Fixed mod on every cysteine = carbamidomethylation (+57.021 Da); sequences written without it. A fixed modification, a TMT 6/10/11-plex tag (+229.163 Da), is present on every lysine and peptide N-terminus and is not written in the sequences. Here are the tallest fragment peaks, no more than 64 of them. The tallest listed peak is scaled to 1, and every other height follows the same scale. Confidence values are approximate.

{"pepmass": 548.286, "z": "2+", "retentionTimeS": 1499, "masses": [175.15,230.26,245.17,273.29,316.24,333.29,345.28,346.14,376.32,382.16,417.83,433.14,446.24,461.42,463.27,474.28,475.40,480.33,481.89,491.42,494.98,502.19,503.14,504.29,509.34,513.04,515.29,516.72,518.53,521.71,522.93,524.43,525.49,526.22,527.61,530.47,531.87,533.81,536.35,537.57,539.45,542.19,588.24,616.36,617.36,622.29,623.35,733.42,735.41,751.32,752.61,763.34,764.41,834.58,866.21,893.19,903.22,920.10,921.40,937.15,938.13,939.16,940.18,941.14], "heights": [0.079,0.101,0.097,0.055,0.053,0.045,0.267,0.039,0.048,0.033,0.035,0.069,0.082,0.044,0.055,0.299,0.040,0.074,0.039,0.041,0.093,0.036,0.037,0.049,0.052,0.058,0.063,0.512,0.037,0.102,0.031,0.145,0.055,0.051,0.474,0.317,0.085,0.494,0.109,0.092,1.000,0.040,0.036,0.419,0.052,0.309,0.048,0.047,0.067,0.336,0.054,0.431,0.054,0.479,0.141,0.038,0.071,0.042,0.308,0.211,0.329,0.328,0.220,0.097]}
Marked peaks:
175.15,y1
333.29,y3
480.33,y4
622.29,y6
751.32,y7
376.32,y7^2
345.28,b1
474.28,b2
616.36,b4
763.34,b5
921.40,b7
245.17,y2-17
316.24,y3-17
463.27,y4-17
733.42,y7-18
446.24,a2
735.41,a5
539.45,parent-18^2
475.40,b2 M+1
617.36,b4 M+1
623.35,y6 M+1
764.41,b5 M+1
Top hit: DEAAFASR, probability 0.99
Modified residues: only the fixed ones
Formula: C44[13C]4H75N12[15N]O16
Backbone bonds with an ion: 5 of 7
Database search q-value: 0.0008
Protein match: FHF complex subunit HOOK-interacting protein 1A (FHIP1A, Q05DH4)
Location: 832-839
Organism: Homo sapiens
Order not fixed by the main ion series: A6-S7

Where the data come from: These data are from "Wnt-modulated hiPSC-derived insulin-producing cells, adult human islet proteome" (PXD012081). organism=Homo sapiens. Digestion enzyme: trypsin. Instrument used: Orbitrap Fusion. Fragmentation used: CID. The fragment scans are low resolution (about ±0.5 m/z).